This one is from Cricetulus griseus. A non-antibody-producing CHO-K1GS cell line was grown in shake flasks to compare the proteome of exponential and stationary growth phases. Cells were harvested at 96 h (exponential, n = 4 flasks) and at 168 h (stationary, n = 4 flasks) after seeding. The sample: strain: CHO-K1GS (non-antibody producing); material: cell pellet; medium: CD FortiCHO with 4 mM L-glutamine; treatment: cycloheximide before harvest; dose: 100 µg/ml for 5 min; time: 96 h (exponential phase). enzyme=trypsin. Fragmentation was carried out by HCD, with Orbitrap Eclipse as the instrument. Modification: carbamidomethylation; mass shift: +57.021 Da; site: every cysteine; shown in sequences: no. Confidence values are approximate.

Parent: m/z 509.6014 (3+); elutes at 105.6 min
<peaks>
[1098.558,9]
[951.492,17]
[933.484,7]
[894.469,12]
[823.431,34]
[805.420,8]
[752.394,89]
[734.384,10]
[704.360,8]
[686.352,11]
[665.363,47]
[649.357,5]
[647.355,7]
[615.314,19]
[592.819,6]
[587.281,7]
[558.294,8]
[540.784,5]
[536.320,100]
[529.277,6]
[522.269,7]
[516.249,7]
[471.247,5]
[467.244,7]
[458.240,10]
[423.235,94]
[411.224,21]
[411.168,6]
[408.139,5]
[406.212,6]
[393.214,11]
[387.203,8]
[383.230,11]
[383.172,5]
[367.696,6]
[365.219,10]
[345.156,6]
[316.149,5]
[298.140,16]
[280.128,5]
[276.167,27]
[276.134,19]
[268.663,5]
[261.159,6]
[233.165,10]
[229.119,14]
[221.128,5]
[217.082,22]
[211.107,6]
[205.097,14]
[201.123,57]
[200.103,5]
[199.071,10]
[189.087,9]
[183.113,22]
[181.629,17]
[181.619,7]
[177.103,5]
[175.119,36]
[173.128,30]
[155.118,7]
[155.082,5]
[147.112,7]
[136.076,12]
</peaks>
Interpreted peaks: 175.119: y1; 276.167: y2; 423.235: y3; 536.320: y4; 268.663: y4++; 665.363: y5; 752.394: y6; 823.431: y7; 894.469: y8; 951.492: y9; 1098.558: y10; 229.119: b2; 316.149: b3; 704.360: b7; 406.212: y3-NH3; 647.355: y5-H2O; 734.384: y6-H2O; 367.696: y6-H2O++; 805.420: y7-H2O; 933.484: y9-H2O; 467.244: y9-H2O++; 540.784: y10-H2O++; 211.107: b2-H2O; 298.140: b3-H2O; 411.224: b4-H2O; 558.294: b5-H2O; 615.314: b6-H2O; 686.352: b7-H2O; 201.123: a2; 177.103: FG-CO internal; 189.087: SE-CO internal; 199.071: SE-H2O internal; 200.103: GAA internal; 205.097: FG internal; 217.082: SE internal; 233.165: IF-CO internal; 261.159: IF internal; 276.134: FGA internal
Candidates, best first:
1) EVSIFGAASELFTR | very strong, 99%
Calculated mass: 1525.7777 Da
Mass error: +3.1 ppm
Explained intensity: 77%
Cleavages seen: 12 of 13
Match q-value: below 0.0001
Neutral mass: 1525.782 Da
Order not fixed by the main ion series: E1-V2